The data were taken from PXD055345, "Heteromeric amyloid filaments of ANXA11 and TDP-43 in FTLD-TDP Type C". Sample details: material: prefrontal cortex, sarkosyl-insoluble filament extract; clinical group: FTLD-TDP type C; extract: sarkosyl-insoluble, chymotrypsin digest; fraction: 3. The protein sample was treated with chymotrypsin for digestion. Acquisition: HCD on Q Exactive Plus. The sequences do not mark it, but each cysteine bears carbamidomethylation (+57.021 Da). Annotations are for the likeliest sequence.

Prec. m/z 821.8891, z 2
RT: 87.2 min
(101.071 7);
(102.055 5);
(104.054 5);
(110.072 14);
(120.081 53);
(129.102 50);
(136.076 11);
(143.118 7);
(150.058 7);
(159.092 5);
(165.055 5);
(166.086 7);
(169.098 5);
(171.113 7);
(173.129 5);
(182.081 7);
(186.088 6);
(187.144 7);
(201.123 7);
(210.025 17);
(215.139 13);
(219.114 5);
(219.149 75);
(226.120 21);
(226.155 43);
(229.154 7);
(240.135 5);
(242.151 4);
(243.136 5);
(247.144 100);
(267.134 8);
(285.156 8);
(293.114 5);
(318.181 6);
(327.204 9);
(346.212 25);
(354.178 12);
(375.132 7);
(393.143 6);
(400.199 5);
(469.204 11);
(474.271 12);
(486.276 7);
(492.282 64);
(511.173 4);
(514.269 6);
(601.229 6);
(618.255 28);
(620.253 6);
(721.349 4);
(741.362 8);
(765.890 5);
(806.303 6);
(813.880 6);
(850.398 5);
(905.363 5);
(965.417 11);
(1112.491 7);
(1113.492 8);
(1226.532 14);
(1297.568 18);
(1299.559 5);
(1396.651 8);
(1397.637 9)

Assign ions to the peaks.
247.144 -> b2, 219.149 -> a2, 492.282 -> y4, 120.081 -> imm F, 226.155 -> int(PK), 346.212 -> b3, 1297.568 -> y11, 1226.532 -> y10, 474.271 -> y4-H2O, 965.417 -> y8, 327.204 -> int(PKT), 267.134 -> y2, 285.156 -> int(VAN), 1113.492 -> y9 iso1, 171.113 -> int(VA), 166.086 -> y1, 1112.491 -> y9, 143.118 -> int(VA-CO), 318.181 -> int(FVA), 186.088 -> int(AN), 514.269 -> b5-NH3, 102.055 -> imm E, 850.398 -> y7, 721.349 -> y6

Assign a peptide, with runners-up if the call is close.
1. VFVANFDENDPKTF (prob. 0.99)

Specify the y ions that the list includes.
y1, y2, y4, y6, y7, y8, y9, y10 and y11.

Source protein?
Rab GDP dissociation inhibitor alpha (GDI1, P31150), residues 145 to 158.